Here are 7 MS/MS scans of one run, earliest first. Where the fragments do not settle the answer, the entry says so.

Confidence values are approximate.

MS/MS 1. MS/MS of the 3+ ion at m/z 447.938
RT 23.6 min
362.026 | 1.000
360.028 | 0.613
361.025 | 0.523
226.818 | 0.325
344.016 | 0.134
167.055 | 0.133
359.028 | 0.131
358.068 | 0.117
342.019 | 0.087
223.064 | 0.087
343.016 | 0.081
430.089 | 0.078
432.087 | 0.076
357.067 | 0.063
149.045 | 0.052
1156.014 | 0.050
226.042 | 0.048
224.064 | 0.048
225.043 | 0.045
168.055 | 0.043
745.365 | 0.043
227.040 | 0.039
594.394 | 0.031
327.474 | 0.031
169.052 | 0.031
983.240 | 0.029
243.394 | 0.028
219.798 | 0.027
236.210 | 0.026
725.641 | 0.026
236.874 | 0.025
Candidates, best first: none found

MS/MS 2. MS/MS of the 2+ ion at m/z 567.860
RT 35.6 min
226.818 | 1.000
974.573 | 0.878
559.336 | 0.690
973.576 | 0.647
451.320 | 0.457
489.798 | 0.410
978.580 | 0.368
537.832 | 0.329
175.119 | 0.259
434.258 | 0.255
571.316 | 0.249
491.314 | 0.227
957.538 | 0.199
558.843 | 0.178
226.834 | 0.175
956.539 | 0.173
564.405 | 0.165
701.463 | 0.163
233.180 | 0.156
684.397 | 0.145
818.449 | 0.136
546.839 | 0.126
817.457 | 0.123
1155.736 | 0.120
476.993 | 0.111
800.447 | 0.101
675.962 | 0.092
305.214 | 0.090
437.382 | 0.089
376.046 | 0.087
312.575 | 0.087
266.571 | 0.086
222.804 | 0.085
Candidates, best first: no reliable match

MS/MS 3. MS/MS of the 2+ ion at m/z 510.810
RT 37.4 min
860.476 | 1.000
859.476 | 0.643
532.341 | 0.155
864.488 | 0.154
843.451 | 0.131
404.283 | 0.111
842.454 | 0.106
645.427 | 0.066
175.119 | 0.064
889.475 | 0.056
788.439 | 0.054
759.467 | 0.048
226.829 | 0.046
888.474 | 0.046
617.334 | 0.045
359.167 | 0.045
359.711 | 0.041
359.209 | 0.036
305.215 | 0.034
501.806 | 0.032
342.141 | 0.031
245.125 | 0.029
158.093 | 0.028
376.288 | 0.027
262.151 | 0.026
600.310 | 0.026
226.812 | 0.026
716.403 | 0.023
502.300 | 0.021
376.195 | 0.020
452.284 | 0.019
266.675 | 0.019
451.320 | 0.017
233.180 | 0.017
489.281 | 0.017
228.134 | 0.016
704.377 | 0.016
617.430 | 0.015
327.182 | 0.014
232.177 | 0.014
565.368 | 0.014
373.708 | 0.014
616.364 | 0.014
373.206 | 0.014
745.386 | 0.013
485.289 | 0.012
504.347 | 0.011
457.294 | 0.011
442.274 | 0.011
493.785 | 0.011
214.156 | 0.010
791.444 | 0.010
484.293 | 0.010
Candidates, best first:
  (tmtpro)-NLLGGSR (tentative, 50%)
Marked peaks: 532.341 -> b2; 645.427 -> b3; 175.119 -> y1; 759.467 -> b5; 359.167 -> y4-NH3; 305.215 -> whole tag; 501.806 -> precursor-H2O++; 245.125 -> y2-NH3; 158.093 -> y1-NH3; 262.151 -> y2; 502.300 -> precursor-NH3++; 376.195 -> y4; 489.281 -> y5; 617.430 -> a3; 504.347 -> a2

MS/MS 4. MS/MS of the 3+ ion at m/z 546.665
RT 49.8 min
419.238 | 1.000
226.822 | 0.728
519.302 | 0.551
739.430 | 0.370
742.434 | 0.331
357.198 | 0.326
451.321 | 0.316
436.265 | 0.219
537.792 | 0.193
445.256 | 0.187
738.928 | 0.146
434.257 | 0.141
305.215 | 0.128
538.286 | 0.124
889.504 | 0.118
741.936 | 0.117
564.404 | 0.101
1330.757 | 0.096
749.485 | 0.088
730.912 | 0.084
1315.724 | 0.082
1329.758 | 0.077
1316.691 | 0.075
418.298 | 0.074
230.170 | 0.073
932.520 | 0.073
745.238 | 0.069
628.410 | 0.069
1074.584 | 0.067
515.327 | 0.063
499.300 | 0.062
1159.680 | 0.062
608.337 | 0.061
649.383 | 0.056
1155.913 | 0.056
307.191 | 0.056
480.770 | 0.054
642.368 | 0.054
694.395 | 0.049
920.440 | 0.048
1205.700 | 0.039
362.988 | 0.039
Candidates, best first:
  (tmtpro)-RALEDANLK(tmtpro) (fair, 70%)
Marked peaks: 451.321 -> y1; 537.792 -> b7++; 445.256 -> b5++; 305.215 -> whole tag; 889.504 -> b5; 564.404 -> y2; 749.485 -> y4; 628.410 -> b3-NH3; 1074.584 -> b7; 515.327 -> b2-NH3; 480.770 -> b6++

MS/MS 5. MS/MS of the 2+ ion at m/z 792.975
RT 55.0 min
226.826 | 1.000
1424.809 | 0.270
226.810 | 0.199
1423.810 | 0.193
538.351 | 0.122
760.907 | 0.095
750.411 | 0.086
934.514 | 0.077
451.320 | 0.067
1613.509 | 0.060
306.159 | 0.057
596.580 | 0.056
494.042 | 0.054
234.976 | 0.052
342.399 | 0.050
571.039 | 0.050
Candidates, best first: unassigned

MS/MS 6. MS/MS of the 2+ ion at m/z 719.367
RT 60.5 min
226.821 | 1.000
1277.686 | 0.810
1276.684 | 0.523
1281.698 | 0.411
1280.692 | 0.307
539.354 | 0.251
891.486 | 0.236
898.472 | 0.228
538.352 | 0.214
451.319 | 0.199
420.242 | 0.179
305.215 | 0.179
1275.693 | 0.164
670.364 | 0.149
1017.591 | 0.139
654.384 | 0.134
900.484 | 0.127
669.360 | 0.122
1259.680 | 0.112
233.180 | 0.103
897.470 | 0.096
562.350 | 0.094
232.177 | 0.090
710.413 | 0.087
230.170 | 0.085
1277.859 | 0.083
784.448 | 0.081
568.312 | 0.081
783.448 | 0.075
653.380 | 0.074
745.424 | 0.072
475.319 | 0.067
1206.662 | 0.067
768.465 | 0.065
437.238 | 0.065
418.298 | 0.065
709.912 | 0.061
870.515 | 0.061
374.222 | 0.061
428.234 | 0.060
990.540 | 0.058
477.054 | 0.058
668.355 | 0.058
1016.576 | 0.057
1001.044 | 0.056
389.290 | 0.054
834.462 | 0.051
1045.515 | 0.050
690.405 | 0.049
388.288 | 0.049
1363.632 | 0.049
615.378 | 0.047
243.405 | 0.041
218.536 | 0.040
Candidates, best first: no peptide assigned

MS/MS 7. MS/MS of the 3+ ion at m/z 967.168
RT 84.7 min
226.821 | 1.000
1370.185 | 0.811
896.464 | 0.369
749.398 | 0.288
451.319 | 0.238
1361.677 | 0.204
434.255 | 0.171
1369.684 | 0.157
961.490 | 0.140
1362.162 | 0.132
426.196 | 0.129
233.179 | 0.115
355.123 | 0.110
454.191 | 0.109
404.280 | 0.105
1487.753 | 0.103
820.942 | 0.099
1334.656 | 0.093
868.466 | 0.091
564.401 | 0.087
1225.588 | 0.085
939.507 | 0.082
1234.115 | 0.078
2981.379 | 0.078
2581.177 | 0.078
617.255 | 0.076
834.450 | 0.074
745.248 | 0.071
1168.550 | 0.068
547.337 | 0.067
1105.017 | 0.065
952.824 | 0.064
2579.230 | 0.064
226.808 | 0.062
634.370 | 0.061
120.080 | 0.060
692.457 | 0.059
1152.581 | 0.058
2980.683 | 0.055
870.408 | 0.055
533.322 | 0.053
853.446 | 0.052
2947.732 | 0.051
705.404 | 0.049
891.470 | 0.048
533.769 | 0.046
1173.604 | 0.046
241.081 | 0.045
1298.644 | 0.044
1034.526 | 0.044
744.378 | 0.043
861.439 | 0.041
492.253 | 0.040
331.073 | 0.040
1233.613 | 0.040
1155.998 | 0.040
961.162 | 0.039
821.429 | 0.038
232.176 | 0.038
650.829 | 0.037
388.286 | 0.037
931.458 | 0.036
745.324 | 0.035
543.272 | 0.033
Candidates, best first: no reliable match

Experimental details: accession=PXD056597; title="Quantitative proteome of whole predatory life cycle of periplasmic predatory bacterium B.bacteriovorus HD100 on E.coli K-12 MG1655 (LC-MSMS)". Organism: Bdellovibrio bacteriovorus HD100. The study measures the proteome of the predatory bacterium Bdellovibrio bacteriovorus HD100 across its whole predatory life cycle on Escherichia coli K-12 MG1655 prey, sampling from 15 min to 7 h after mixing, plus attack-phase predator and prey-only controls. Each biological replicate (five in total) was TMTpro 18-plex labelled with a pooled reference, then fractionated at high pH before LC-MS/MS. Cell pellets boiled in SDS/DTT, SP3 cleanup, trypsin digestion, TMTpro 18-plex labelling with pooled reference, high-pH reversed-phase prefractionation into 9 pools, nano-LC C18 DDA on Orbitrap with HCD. Digested with trypsin. Note that the instrument was Orbitrap Fusion Lumos.